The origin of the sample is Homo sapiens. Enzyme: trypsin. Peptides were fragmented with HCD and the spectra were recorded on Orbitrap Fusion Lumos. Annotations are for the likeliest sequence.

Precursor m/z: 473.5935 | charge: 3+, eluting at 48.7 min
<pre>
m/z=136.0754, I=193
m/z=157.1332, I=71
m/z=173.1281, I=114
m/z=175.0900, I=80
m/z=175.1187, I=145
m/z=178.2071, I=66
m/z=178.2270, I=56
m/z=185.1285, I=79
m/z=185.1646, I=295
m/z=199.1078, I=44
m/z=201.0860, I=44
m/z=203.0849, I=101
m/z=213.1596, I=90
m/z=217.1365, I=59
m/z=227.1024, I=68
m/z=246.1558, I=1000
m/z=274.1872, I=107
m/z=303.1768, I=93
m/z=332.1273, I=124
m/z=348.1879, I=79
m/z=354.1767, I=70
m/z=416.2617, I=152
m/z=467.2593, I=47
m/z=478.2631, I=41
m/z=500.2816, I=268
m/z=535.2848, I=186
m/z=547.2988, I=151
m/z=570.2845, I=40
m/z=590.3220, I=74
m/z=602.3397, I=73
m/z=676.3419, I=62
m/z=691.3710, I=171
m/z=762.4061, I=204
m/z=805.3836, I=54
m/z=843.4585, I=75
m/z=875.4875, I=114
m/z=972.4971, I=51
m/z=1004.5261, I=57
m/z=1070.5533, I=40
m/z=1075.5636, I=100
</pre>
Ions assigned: y3 +NSK at 348.1879, y4 +K(+114.04) at 590.3220, y5 +T at 691.3710, y6 +A at 762.4061, y7 +L at 875.4875, y8 +E at 1004.5261, y9 +A at 1075.5636, b2 +VI at 213.1596, a2 at 185.1646, int(MAE) at 332.1273
Ranked matches:
#1 VIMAELATK(+114.04)NSK (95%)
PTMs: a diglycine remnant of ubiquitin on K9
Elemental formula: C60H107N17O20S
Monoisotopic mass: 1417.7599 Da
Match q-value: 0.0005
Residues whose order the peaks leave open: V1-I2, N10-K12